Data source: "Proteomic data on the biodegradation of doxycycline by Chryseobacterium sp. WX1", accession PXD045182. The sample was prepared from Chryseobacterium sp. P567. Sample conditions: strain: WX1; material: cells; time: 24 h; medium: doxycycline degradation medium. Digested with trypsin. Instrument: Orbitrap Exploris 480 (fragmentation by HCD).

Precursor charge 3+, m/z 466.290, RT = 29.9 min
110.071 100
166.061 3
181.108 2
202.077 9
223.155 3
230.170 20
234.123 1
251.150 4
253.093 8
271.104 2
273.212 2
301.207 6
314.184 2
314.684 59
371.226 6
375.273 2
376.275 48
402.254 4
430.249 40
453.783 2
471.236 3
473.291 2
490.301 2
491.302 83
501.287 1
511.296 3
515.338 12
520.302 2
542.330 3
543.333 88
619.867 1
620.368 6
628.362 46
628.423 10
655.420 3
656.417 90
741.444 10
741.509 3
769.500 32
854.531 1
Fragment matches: 110.071 -> Imm-H, 223.155 -> int(LH-CO), 230.170 -> whole tag, 251.150 -> int(LH), 253.093 -> int(HD), 273.212 -> a_1, 301.207 -> b_1, 314.684 -> y_3^2, 371.226 -> y_4^2, 376.275 -> y_1, 402.254 -> a_2, 430.249 -> b_2, 453.783 -> b_6^2, 473.291 -> y_2-H2O, 491.302 -> y_2, 511.296 -> b_7^2, 515.338 -> a_3, 543.333 -> b_3, 628.362 -> y_3, 628.423 -> a_4, 656.417 -> b_4, 741.444 -> y_4, 741.509 -> a_5, 769.500 -> b_5, 854.531 -> y_5
Peptide: [+229.1629]-AELLLHDK[+229.1629] [almost certain]
Modifications: a TMT 6/10/11-plex tag on the N-terminus and a TMT 6/10/11-plex tag on K8
Chemical formula: C58[13C]8H111N13[15N]2O17
Calculated mass: 1395.8491 Da
Cleavages seen: 7 of 7
Source protein: Alpha-glucan family phosphorylase (glgP, A0A411DPW3)
Position in protein: 361-368
Precursor neutral mass: 1395.848 Da
Residues whose order the peaks leave open: none